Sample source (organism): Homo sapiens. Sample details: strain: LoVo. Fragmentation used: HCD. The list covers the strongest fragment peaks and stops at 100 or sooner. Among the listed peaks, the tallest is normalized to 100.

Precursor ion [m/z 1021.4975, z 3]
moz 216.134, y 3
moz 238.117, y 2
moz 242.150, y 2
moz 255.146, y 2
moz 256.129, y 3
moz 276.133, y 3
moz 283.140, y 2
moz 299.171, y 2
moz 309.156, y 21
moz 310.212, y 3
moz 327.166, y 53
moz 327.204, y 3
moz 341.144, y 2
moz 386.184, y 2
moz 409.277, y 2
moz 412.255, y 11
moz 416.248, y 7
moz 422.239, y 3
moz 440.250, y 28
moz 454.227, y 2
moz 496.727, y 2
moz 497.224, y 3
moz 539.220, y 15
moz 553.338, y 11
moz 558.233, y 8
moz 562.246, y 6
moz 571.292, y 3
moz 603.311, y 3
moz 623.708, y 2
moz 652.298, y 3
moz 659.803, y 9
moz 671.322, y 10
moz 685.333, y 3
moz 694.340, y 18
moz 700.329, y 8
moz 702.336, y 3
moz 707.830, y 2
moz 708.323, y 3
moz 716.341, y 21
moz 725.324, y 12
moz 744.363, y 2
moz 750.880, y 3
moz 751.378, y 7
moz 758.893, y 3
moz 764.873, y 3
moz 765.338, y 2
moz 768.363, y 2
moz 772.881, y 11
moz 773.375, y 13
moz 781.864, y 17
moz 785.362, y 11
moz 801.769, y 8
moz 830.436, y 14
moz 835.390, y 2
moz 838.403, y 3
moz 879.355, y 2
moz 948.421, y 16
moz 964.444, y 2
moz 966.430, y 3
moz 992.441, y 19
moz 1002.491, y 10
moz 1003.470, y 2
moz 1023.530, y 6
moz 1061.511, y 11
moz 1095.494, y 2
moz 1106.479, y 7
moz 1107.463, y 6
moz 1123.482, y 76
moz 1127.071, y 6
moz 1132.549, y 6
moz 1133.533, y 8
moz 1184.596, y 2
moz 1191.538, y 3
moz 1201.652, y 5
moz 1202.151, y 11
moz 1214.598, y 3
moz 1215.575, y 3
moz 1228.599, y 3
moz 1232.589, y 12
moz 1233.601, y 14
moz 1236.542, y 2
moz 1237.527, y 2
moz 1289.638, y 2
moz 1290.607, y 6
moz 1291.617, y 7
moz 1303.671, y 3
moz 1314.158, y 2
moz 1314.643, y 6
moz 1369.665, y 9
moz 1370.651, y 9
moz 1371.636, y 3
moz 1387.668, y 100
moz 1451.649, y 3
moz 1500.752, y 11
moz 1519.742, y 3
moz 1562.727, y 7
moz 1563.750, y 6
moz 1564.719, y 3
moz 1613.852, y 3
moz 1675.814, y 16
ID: GQSHEPENLMPTQIIPGTALYNIGDMVH
Confidence: confident
Modified residues: none; Chemical formula: C133H208N36O43S2; Theoretical neutral mass: 3061.4637 Da; Error: +2.3 ppm; Intensity explained: 68%; Bonds covered: 18 of 27; Precursor neutral mass: 3061.471 Da; Residues whose order the peaks leave open: Q2-E5, P6-N8, P11-Q13, G24-D25, V27-H28
Peak annotations: 255.146: y(2), 386.184: y(3), 558.233: y(5), 671.322: y(6), 785.362: y(7), 948.421: y(8), 1061.511: y(9), 1132.549: y(10), 1233.601: y(11), 1290.607: y(12), 1387.668: y(13), 694.340: y(13)++, 1500.752: y(14), 750.880: y(14)++, 1613.852: y(15), 1002.491: y(27)+++, 539.220: b(5), 879.355: b(8), 992.441: b(9), 496.727: b(9)++, 1123.482: b(10), 562.246: b(10)++, 725.324: b(13)++, 1562.727: b(14), 781.864: b(14)++, 1675.814: b(15), 838.403: b(15)++, 1215.575: y(11)-H2O, 1369.665: y(13)-H2O, 1370.651: y(13)-NH3, 685.333: y(13)-H2O++, 652.298: b(12)-H2O++, 964.444: a(9), 1095.494: a(10), 238.117: int(PGT-H2O), 242.150: int(QI), 256.129: int(PGT), 309.156: int(PTQ-H2O), 327.166: int(PTQ), 341.144: int(PEN), 440.250: int(PTQI), 454.227: int(PENL), 553.338: int(PTQII), 603.311: int(PGTALY), 497.224: b(9)++ isotope, 1291.617: y(12) isotope